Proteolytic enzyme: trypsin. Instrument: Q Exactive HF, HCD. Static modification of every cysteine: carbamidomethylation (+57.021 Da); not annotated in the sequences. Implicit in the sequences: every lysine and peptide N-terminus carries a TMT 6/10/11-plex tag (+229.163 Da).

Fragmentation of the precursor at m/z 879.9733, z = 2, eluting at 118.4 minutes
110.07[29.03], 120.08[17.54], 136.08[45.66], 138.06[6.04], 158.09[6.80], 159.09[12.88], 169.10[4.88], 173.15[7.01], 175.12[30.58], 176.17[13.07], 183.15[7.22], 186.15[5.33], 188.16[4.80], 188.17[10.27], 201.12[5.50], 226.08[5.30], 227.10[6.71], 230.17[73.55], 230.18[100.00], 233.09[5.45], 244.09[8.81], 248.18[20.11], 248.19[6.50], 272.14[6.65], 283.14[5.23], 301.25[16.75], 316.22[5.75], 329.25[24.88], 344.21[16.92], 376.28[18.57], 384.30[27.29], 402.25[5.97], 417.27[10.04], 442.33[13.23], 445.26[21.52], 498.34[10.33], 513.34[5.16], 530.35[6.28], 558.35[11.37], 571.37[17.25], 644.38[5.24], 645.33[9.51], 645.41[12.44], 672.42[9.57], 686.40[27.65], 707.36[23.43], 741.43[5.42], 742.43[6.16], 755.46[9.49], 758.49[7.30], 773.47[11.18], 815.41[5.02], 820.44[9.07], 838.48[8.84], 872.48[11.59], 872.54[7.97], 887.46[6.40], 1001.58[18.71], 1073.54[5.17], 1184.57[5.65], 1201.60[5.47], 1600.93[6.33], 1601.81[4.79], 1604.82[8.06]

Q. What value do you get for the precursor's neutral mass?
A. It comes to 1757.932 Da, via (m/z − 1.00728) × 2.

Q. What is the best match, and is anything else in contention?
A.
1. NTIQWLENELNR (confidence 0.99)

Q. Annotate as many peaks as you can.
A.
mz,ion
158.09,y1-NH3
159.09,imm(W)
175.12,y1
230.17,tag ion
272.14,y2-NH3
316.22,a1
344.21,b1
402.25,y3
417.27,a2
445.26,b2
530.35,a3
558.35,b3
645.33,y5
686.40,b4
872.48,b5
887.46,y7
1073.54,y8
1184.57,y9-NH3
1201.60,y9

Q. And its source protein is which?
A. Kinesin-1 heavy chain (KIF5B, P33176), residues 356 to 367.

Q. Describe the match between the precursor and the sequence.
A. The theoretical m/z is 879.9704, which gives an error of +3.2 ppm.